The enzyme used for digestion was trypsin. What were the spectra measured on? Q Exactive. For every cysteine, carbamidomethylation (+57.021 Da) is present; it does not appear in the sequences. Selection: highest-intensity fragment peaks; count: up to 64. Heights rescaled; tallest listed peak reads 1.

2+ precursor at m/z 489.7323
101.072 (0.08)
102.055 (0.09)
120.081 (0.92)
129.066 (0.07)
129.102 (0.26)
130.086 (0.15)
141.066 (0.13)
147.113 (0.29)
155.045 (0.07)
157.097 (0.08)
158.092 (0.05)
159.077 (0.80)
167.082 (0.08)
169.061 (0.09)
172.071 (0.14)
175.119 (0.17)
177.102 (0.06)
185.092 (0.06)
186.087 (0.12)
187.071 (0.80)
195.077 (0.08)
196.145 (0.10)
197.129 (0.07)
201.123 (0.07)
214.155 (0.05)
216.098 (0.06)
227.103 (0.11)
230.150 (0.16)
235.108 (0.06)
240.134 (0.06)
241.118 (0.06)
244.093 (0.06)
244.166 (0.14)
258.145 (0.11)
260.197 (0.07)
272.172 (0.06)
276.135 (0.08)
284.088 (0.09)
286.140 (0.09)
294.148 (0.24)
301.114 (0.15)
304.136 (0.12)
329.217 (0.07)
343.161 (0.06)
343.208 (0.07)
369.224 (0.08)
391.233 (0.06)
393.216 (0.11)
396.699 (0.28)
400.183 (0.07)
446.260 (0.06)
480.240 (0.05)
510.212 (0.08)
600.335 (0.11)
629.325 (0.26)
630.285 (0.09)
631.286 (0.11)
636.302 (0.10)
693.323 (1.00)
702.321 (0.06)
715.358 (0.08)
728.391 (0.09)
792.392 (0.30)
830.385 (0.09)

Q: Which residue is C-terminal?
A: Lysine, written K.

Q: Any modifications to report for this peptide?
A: Yes, list oxidation on M8.

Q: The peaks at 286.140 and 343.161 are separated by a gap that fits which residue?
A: For a gap of 57.021, the match is glycine (G), with residue mass 57.021.

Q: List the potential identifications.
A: DAVGNEVM[Oxidation]K
Probability: 0.99

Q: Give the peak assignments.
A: {"imm. E": 102.055, "y1-H2O": 129.102, "y1-NH3": 130.086, "y1": 147.113, "internal-VG": 157.097, "a2": 159.077, "b2-H2O": 169.061, "internal-GN": 172.071, "b2": 187.071, "internal-NE-CO": 216.098, "y2-CH4SO": 230.150, "internal-NE": 244.093, "a3": 258.145, "b3": 286.140, "y2": 294.148, "internal-GNE": 301.114, "y3-CH4SO": 329.217, "b4": 343.161, "y3": 393.216, "y7^2": 396.699, "internal-VGNE": 400.183, "y6-CH4SO": 629.325, "y5": 636.302, "y6": 693.323, "y7-CH4SO": 728.391, "y7": 792.392}